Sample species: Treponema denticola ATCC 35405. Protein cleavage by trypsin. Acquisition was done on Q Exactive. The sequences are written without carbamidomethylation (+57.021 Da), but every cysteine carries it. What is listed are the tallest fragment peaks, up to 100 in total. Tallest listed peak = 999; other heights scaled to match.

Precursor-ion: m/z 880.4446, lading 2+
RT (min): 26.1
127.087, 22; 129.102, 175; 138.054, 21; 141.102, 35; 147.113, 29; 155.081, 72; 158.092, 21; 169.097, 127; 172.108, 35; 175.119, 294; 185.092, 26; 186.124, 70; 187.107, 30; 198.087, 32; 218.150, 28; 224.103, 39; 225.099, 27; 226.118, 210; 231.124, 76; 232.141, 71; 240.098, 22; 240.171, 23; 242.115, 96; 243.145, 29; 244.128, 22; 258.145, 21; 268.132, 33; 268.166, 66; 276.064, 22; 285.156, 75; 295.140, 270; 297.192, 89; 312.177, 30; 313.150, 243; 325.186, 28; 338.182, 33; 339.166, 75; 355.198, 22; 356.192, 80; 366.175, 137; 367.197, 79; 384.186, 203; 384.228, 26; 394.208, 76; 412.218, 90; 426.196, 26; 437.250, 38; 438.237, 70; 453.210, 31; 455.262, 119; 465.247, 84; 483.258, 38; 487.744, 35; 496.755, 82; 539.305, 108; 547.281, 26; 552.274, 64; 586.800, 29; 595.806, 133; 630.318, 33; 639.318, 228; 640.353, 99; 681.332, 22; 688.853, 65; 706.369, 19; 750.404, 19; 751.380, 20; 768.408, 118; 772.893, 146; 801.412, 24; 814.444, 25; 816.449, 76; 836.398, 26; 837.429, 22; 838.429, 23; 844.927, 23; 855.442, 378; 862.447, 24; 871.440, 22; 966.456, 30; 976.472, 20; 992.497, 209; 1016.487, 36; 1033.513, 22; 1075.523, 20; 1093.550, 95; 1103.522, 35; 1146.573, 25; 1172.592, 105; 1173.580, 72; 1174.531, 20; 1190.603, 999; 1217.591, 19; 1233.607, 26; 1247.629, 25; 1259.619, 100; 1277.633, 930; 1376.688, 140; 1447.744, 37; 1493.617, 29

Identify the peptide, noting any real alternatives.
ASGPAVSPTHSQTGGLHR - 99%

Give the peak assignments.
127.087	int. GP-CO
141.102	int. PA-CO
155.081	int. GP
158.092	y1-NH3
169.097	int. PA
175.119	y1
185.092	int. SP
187.107	int. VS
198.087	b3-H2O
224.103	int. SGP-H2O
225.099	int. HS
226.118	int. GPA
242.115	int. SGP
258.145	int. AVS
268.166	int. PAV
285.156	a4
295.140	b4-H2O
312.177	y2
313.150	b4
325.186	int. GPAV
355.198	int. PAVS
356.192	a5
366.175	b5-H2O
384.186	b5
455.262	a6
465.247	b6-H2O
483.258	b6
487.744	b11-H2O^2
496.755	y9^2
539.305	y5
547.281	y10^2
552.274	b7-H2O
586.800	y11-H2O^2
595.806	y11^2
630.318	y12-H2O^2
639.318	y12^2
640.353	y6
688.853	y13^2
750.404	y7-H2O
751.380	y7-NH3
768.408	y7
772.893	y15^2
801.412	y16^2
837.429	y8-H2O
838.429	y8-H2O 13C
844.927	y17^2
855.442	y8
871.440	p-H2O^2
1093.550	y10
1103.522	b12-NH3
1172.592	y11-H2O
1173.580	y11-NH3
1190.603	y11
1259.619	y12-H2O
1277.633	y12
1376.688	y13
1447.744	y14